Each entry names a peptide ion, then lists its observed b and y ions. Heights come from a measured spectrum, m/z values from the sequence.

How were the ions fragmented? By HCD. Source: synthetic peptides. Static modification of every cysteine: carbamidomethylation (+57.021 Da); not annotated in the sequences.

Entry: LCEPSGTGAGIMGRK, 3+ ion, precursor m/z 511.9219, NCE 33
147.113 | 9% <y1>
274.122 | 32% <b2>
302.684 | 1% <y5++>
303.214 | 1% <y2>
331.194 | 5% <y6++>
360.235 | 14% <y3>
366.713 | 3% <y7++>
395.224 | 5% <y8++>
403.165 | 8% <b3>
445.747 | 4% <y9++>
474.258 | 10% <y10++>
491.276 | 37% <y4>
517.774 | 15% <y11++>
566.301 | 100% <y12++>
587.249 | 3% <b5>
604.360 | 8% <y5>
630.822 | 9% <y13++>
661.381 | 41% <y6>
710.837 | 10% <y14++>
732.419 | 13% <y7>
789.440 | 33% <y8>
890.488 | 9% <y9>
930.399 | 1% <b10>
947.509 | 16% <y10>
1034.541 | 20% <y11>
1131.594 | 13% <y12>

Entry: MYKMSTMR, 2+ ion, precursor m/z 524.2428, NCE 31
175.119 | 14% <y1>
295.111 | 9% <b2>
377.191 | 36% <y6++>
407.207 | 6% <y3>
423.206 | 2% <b3>
458.723 | 14% <y7++>
494.239 | 44% <y4>
554.247 | 8% <b4>
625.280 | 100% <y5>
753.375 | 78% <y6>
916.438 | 25% <y7>

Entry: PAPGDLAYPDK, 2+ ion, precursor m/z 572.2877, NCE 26
147.113 | 2% <y1>
169.097 | 29% <b2>
262.140 | 1% <y2>
323.171 | 1% <b4>
359.193 | 10% <y3>
438.198 | 2% <b5>
488.243 | 100% <y9++>
522.256 | 4% <y4>
523.761 | 9% <y10++>
551.282 | 1% <b6>
593.293 | 3% <y5>
622.320 | 1% <b7>
706.377 | 3% <y6>
785.383 | 2% <b8>
821.404 | 2% <y7>
878.425 | 6% <y8>
975.478 | 60% <y9>
997.463 | 1% <b10>
1046.515 | 5% <y10>

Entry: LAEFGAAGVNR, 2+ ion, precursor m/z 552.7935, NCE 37
175.119 | 15% <y1>
185.128 | 71% <b2>
258.648 | 1% <y5++>
289.162 | 7% <y2>
294.167 | 1% <y6++>
314.171 | 20% <b3>
388.230 | 4% <y3>
396.212 | 1% <y8++>
445.252 | 37% <y4>
516.289 | 44% <y5>
587.326 | 24% <y6>
589.298 | 1% <b6>
644.347 | 100% <y7>
791.416 | 71% <y8>
920.458 | 38% <y9>
991.496 | 21% <y10>

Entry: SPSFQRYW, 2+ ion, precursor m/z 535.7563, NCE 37
185.092 | 37% <b2>
205.097 | 7% <y1>
272.124 | 7% <b3>
352.180 | 1% <b6++>
368.160 | 5% <y2>
400.198 | 1% <y5++>
419.193 | 1% <b4>
433.711 | 1% <b7++>
492.240 | 9% <y7++>
524.262 | 13% <y3>
547.251 | 1% <b5>
652.320 | 38% <y4>
703.352 | 5% <b6>
799.389 | 42% <y5>
866.416 | 1% <b7>
886.421 | 100% <y6>
983.473 | 5% <y7>

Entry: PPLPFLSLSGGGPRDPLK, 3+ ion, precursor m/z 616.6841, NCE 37
147.113 | 77% <y1>
195.113 | 32% <b2>
260.197 | 32% <y2>
308.197 | 69% <b3>
357.250 | 100% <y3>
363.219 | 1% <y6++>
405.250 | 11% <b4>
448.751 | 2% <y9++>
472.277 | 2% <y4>
492.267 | 7% <y10++>
548.809 | 3% <y11++>
552.318 | 27% <b5>
592.325 | 10% <y12++>
648.867 | 14% <y13++>
665.402 | 21% <b6>
688.888 | 4% <b14++>
722.401 | 13% <y14++>
725.430 | 7% <y6>
746.401 | 68% <b15++>
752.434 | 23% <b7>
770.928 | 27% <y15++>
782.452 | 6% <y7>
794.928 | 6% <b16++>
839.473 | 12% <y8>
851.470 | 5% <b17++>
865.518 | 5% <b8>
875.996 | 2% <y17++>
896.495 | 30% <y9>
952.550 | 2% <b9>
983.527 | 50% <y10>
1096.611 | 12% <y11>
1123.615 | 2% <b12>
1183.643 | 23% <y12>
1296.727 | 9% <y13>
1443.795 | 4% <y14>
1540.848 | 3% <y15>

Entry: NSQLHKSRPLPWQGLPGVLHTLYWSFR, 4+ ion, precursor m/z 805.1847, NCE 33
175.119 | 34% <y1>
202.082 | 6% <b2>
330.141 | 27% <b3>
409.219 | 7% <y3>
443.225 | 7% <b4>
555.280 | 33% <y8++>
580.284 | 9% <b5>
581.328 | 7% <b10++>
595.299 | 19% <y4>
611.822 | 8% <y9++>
708.379 | 6% <b6>
722.894 | 9% <b12++>
738.393 | 25% <y12++>
749.415 | 15% <b20+++>
758.362 | 45% <y5>
783.098 | 13% <b21+++>
786.923 | 13% <b13++>
815.434 | 23% <b14++>
837.453 | 14% <y21+++>
871.446 | 53% <y6>
871.976 | 45% <b15++>
920.502 | 8% <b16++>
925.838 | 15% <y23+++>
949.013 | 24% <b17++>
951.512 | 7% <b8>
972.494 | 100% <y7>
998.547 | 41% <b18++>
1055.089 | 42% <b19++>
1109.553 | 30% <y8>
1222.637 | 9% <y9>
1475.779 | 12% <y12>

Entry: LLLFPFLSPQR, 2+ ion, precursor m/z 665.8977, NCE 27
175.119 | 1% <y1>
227.175 | 37% <b2>
340.259 | 38% <b3>
400.230 | 3% <y3>
422.737 | 26% <y7++>
487.262 | 7% <y4>
487.328 | 6% <b4>
496.272 | 14% <y8++>
552.814 | 1% <y9++>
584.381 | 1% <b5>
600.346 | 4% <y5>
609.356 | 1% <y10++>
731.449 | 1% <b6>
747.415 | 5% <y6>
844.468 | 100% <y7>
931.565 | 1% <b8>
991.536 | 18% <y8>
1104.620 | 12% <y9>
1217.704 | 1% <y10>

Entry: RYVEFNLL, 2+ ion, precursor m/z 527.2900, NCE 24
132.102 | 14% <y1>
245.186 | 12% <y2>
274.645 | 1% <b4++>
320.172 | 1% <b2>
348.179 | 4% <b5++>
359.229 | 1% <y3>
405.201 | 16% <b6++>
419.240 | 8% <b3>
461.743 | 15% <b7++>
506.297 | 1% <y4>
548.283 | 25% <b4>
635.340 | 1% <y5>
695.351 | 16% <b5>
809.394 | 100% <b6>
922.478 | 31% <b7>